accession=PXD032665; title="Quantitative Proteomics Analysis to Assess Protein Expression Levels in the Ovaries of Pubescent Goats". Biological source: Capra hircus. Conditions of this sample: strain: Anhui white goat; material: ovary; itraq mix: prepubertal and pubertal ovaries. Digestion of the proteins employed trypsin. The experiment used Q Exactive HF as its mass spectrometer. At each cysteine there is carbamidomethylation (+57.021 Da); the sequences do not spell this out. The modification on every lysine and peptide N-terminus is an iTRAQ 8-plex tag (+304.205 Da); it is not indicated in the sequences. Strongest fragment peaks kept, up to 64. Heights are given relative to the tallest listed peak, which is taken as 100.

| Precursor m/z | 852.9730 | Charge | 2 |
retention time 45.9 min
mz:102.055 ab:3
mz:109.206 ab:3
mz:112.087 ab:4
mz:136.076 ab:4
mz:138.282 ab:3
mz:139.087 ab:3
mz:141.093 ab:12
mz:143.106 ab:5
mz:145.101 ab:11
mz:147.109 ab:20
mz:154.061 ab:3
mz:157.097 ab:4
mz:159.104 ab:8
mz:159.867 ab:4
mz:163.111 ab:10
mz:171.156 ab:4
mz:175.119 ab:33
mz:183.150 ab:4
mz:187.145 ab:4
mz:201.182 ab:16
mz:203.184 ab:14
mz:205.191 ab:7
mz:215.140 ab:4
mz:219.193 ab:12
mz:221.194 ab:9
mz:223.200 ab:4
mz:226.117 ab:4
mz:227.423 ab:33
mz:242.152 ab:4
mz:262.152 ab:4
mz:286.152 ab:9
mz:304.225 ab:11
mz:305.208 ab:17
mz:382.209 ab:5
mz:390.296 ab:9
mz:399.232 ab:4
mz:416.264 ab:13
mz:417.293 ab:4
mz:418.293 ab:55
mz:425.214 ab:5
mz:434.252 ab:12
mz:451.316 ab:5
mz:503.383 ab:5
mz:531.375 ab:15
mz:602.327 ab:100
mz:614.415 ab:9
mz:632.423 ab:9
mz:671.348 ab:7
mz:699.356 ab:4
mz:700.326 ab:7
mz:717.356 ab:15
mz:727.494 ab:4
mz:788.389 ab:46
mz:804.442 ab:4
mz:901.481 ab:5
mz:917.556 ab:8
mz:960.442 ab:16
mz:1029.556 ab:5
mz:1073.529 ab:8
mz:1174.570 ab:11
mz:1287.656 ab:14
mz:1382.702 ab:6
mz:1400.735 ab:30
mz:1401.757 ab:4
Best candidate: LLTIGDAN(+0.98)GEIQR - 0.99
Chemical formula: C66[13C]7H125N20[15N]O25
Monoisotopic mass: 1703.9361 Da
Matched intensity: 56%
Backbone bonds with an ion: 9 of 12
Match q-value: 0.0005
Precursor neutral mass: 1703.931 Da
What each peak is: imm. E 102.055, imm. R-17 112.087, y1 175.119, internal LT-28 187.145, internal LT 215.140, internal IQ 242.152, y2-17 286.152, a1 390.296, y3-17 399.232, y3 416.264, b1 418.293, a2 503.383, b2 531.375, y5 602.327, b3-18 614.415, b3 632.423, y6-17 700.326, y6 717.356, b4-18 727.494, y7 788.389, b6 917.556, y9 960.442, y10 1073.529, y11 1174.570, y12 1287.656